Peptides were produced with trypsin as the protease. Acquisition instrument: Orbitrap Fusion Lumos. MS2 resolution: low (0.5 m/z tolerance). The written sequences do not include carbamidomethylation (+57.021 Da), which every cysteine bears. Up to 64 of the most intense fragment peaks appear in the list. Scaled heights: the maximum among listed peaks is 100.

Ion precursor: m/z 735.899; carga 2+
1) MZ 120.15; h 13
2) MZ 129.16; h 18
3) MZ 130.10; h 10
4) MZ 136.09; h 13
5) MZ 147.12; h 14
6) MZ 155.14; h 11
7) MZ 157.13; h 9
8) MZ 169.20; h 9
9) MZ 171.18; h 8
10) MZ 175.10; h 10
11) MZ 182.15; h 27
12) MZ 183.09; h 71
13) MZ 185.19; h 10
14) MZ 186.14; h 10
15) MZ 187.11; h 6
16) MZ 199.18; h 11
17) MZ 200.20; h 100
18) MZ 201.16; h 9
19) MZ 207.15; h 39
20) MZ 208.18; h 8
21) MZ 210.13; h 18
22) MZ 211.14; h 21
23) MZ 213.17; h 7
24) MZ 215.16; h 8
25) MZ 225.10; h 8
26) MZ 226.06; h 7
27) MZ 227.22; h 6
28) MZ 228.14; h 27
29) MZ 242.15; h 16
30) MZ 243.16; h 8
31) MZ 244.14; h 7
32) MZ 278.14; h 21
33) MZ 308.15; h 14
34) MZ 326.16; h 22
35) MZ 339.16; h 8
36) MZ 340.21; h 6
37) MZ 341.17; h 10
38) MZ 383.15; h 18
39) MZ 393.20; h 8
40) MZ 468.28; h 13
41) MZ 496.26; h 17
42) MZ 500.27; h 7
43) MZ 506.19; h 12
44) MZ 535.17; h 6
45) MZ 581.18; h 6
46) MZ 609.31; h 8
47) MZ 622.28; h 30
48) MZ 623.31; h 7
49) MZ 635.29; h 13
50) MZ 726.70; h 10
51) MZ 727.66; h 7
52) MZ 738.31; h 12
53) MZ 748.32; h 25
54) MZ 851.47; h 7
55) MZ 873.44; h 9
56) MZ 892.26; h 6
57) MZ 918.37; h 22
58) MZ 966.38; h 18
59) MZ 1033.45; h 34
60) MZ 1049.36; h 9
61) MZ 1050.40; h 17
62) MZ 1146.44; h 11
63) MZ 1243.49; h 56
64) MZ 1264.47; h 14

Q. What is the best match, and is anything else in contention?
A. QVPLDGILELDMK, probability 0.99

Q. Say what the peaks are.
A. 129.16 [y1-H2O], 147.12 [y1], 200.20 [a2], 210.13 [b2-H2O], 211.14 [b2-NH3], 228.14 [b2], 278.14 [y2], 308.15 [b3-NH3], 393.20 [y3], 506.19 [y4], 535.17 [b5-H2O], 622.28 [y11++], 635.29 [y5], 726.70 [prec-H2O++], 748.32 [y6], 918.37 [y8], 1033.45 [y9], 1146.44 [y10], 1243.49 [y11]